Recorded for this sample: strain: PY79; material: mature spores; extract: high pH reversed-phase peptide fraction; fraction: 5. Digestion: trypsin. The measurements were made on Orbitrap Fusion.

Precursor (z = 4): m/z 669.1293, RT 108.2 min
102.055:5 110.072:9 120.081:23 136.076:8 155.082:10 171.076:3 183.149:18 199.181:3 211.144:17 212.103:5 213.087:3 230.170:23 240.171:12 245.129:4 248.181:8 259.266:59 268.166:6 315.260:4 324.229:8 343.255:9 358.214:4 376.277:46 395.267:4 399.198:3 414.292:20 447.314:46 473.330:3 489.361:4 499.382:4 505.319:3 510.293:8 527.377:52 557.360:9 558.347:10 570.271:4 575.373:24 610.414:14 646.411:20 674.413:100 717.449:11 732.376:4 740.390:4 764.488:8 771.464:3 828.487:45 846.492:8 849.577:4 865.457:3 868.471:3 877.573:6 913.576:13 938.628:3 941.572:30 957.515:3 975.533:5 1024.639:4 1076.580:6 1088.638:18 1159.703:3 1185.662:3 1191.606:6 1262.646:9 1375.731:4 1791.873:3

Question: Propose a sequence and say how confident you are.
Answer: (tmt)-IAIM(ox)PGIFPIIADTEEAAQAK(tmt)
How sure: confident

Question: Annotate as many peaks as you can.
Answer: y1 +K(tmt) = 376.277, y2 +A = 447.314, y3 +Q = 575.373, y4 +A = 646.411, y5 +A = 717.449, y6 +E = 846.492, y7 +E = 975.533, y8 +T = 1076.580, y9 +D = 1191.606, y10 +A = 1262.646, y11 +I = 1375.731, b1 +(tmt)-I = 343.255, b2 +A = 414.292, b3 +I = 527.377, b4 +M(ox) = 674.413, b5 +P = 771.464, b6 +G = 828.487, b7 +I = 941.572, b8 +F = 1088.638, y3-H2O = 557.360, y3-NH3 = 558.347, y7-H2O = 957.515, b4-CH4SO = 610.414, b6-CH4SO = 764.488, b7-CH4SO = 877.573, b8-CH4SO = 1024.639, a1 = 315.260, a3 = 499.382, a7 = 913.576, internal-PG = 155.082, internal-PI-CO = 183.149, internal-PI = 211.144, internal-FP = 245.129, internal-PGI = 268.166, internal-PII = 324.229, internal-IFP = 358.214, internal-PIIA = 395.267, internal-PIIAD = 510.293, immonium E = 102.055, immonium F = 120.081, whole tag = 230.170

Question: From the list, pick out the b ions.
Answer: b1, b2, b3, b4, b5, b6, b7 and b8.

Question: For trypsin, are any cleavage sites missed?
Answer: No missed sites.

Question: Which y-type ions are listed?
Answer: y1, y2, y3, y4, y5, y6, y7, y8, y9, y10 and y11.